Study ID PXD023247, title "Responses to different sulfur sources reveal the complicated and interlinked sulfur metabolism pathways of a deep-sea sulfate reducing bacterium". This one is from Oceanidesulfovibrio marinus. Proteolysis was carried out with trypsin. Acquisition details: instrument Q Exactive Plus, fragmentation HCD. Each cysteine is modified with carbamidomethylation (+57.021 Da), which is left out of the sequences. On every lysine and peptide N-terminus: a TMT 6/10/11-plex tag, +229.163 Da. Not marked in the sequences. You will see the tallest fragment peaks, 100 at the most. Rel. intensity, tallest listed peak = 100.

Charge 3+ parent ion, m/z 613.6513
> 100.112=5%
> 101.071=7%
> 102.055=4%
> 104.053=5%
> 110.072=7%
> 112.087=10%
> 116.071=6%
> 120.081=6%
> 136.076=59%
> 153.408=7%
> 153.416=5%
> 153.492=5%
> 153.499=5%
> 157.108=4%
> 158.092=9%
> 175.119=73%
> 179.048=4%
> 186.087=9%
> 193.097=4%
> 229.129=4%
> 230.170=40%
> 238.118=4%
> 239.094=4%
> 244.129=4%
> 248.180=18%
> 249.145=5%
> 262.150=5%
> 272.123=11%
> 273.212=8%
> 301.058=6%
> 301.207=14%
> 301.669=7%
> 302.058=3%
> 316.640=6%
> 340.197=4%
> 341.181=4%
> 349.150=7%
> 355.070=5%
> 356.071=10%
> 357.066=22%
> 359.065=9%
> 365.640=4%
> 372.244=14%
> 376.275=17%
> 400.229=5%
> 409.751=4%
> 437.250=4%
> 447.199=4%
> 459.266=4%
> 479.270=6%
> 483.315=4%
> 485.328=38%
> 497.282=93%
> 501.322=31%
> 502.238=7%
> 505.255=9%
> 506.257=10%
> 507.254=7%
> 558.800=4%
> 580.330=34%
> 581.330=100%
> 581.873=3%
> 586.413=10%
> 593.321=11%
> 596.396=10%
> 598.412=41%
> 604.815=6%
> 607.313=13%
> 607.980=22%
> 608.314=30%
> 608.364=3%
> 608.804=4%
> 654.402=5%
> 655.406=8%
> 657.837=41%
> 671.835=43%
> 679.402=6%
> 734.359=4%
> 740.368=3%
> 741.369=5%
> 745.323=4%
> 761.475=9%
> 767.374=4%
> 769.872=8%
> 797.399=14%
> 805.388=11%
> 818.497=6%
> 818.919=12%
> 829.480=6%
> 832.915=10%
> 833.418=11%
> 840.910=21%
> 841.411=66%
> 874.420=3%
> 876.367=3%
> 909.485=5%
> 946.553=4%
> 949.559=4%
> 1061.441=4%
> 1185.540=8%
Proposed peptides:
- AALIYGQMNEPPGAR with a sodium ion in place of a proton (+21.982 Da); the site is not settled (90%)
Protein's organism: Oceanidesulfovibrio marinus
Assigned peaks: 101.071 (immonium Q) | 104.053 (immonium M) | 112.087 (immonium R-17) | 136.076 (immonium Y) | 157.108 (y_1-18) | 158.092 (y_1-17) | 175.119 (y_1) | 229.129 (y_2-17) | 230.170 (whole tag) | 249.145 (y_5^2) | 273.212 (a_1) | 301.207 (b_1) | 349.150 (internal YGQ) | 372.244 (b_2) | 400.229 (y_4) | 447.199 (y_8^2) | 485.328 (b_3) | 497.282 (y_5) | 598.412 (b_4) | 607.980 (precursor-17^3) | 608.314 (precursor-17^3+i) | 734.359 (y_13^2) | 745.323 (y_7-17) | 761.475 (b_5) | 769.872 (y_14^2) | 818.497 (b_6) | 876.367 (y_8-17) | 946.553 (b_7) | 1061.441 (y_10-17)